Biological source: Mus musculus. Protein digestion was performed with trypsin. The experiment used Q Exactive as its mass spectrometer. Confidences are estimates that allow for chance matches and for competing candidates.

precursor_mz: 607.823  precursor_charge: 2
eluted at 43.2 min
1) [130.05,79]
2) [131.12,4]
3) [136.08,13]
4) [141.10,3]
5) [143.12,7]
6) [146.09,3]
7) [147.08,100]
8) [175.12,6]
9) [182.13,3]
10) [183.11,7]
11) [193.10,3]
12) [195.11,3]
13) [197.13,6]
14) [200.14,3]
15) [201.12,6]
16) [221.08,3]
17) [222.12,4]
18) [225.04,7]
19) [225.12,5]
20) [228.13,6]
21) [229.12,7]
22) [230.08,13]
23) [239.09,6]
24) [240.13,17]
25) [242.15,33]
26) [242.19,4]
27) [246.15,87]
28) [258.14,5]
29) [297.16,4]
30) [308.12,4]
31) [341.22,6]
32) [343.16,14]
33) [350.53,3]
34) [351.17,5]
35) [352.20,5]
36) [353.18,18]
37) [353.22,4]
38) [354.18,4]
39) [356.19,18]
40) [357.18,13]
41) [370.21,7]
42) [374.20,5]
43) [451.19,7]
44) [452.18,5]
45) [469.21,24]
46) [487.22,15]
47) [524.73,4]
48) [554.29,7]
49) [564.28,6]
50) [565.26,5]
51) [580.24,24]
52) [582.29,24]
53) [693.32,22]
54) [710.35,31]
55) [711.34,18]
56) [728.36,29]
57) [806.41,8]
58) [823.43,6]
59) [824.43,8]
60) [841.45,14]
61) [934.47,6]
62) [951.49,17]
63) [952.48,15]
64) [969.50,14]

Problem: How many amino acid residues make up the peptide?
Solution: 10 residues in total.

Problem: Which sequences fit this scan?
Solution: EKNDLQLQVQ
P(correct): 99%

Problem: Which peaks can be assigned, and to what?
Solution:
130.05  y1-NH3
147.08  y1
228.13  y2-H2O
229.12  y2-NH3
230.08  int. ND
240.13  b2-H2O
242.15  int. LQ
246.15  y2
258.14  b2
341.22  int. LQV
343.16  int. NDL
354.18  b3-H2O
356.19  y3-H2O
357.18  y3-NH3
370.21  int. QLQ
374.20  y3
469.21  b4-H2O
487.22  b4
582.29  b5-H2O
710.35  b6-H2O
728.36  b6
823.43  b7-H2O
841.45  b7
951.49  b8-H2O
952.48  b8-NH3
969.50  b8

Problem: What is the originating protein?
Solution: Myosin-2 (Myh2, G3UW82), residues 890 to 899; number of other genes with the same peptide: 7.

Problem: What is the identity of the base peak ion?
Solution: m/z 147.08 corresponds to y1, i.e. the last residue (Q), charge 1+.